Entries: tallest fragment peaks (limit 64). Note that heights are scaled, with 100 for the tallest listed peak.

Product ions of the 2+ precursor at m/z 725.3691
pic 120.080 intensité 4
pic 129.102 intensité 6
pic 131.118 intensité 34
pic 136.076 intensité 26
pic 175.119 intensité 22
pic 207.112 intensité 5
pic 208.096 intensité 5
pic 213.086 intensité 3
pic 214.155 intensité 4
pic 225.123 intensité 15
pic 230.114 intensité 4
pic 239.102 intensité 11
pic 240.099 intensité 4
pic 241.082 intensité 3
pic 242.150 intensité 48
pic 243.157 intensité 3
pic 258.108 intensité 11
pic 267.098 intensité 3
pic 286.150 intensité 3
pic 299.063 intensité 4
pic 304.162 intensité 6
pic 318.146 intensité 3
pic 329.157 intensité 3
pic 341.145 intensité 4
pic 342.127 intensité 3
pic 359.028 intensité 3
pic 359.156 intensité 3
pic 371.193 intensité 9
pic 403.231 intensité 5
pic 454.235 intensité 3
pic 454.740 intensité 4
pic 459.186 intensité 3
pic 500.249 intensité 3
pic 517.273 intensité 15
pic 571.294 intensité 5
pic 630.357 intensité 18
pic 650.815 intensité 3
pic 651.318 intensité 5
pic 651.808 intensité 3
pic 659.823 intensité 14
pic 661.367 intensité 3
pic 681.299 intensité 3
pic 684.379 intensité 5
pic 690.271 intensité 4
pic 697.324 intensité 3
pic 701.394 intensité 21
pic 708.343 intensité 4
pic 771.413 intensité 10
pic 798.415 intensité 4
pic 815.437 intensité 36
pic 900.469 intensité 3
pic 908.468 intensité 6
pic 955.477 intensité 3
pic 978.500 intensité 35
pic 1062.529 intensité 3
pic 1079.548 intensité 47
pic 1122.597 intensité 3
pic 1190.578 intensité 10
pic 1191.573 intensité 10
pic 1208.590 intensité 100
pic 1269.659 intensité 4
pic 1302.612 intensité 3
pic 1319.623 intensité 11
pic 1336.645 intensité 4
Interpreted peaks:
175.119	y1
304.162	y2
403.231	y3
517.273	y4
630.357	y5
701.394	y6
815.437	y7
978.500	y8
1079.548	y9
1208.590	y10
1336.645	y11
242.150	b2
371.193	b3
286.150	y2-H2O
500.249	y4-NH3
798.415	y7-NH3
1062.529	y9-NH3
1190.578	y10-H2O
1191.573	y10-NH3
1319.623	y11-NH3
659.823	y11-H2O++
225.123	b2-NH3
214.155	a2
230.114	QE-CO internal
240.099	QE-H2O internal
258.108	QE internal
341.145	QET-H2O internal
359.156	QET internal
136.076	imm(Y)
Peptide candidates: {"IQETYNALNVER": "99%"}
PTMs: none
Calculated monoisotopic mass: 1448.7260 Da
Precursor mass error: -1.6 ppm
Intensity explained: 74%
Backbone bonds with an ion: 11 of 11
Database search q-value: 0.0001
Protein: Apolipoprotein Ba (apoba, A0A8C4DSJ0)
Organism: Dicentrarchus labrax
Observed mass: 1448.724 Da

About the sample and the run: Taxon: Dicentrarchus labrax. The sample: material: blood serum. Digestion protease: trypsin. MS used: Orbitrap Exploris 480.